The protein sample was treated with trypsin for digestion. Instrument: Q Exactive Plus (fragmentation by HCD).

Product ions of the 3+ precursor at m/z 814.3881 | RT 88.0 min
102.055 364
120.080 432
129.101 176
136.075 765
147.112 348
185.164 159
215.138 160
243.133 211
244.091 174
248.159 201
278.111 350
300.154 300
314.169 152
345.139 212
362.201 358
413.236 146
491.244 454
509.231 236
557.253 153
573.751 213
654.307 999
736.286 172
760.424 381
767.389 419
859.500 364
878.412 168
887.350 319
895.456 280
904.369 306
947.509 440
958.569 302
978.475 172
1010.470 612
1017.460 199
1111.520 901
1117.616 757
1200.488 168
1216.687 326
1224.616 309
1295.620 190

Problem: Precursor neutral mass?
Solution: By the relation M = (m/z − 1.00728) × 3, M is 2440.142 Da.

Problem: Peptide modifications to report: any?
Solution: No.

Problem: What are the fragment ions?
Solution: {"imm. E": 102.06, "y1-H2O": 129.10, "imm. Y": 136.08, "y1": 147.11, "LT internal": 215.14, "LE internal": 243.13, "EN internal": 244.09, "y2": 248.16, "b2": 278.11, "ALE internal": 314.17, "NTE internal": 345.14, "y3": 362.20, "y4": 491.24, "y5": 654.31, "b7": 736.29, "y6": 767.39, "b9-NH3": 887.35, "y7": 895.46, "b9": 904.37, "y8": 1010.47, "b10": 1017.46, "y9": 1111.52}

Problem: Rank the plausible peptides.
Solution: YNTENGGPALEALTDQIYENTK
Reliability: high, 99%
Runners-up: none

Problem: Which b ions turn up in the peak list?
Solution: b2, b7, b9 and b10.

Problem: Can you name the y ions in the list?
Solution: y1, y2, y3, y4, y5, y6, y7, y8 and y9.

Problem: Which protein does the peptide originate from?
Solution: phosphoglucomutase (alpha-D-glucose-1,6-bisphosphate-dependent) (AXG93_2956s1270, A0A176WDE1), residues 245 to 266 (other genes whose proteins hold it: 1).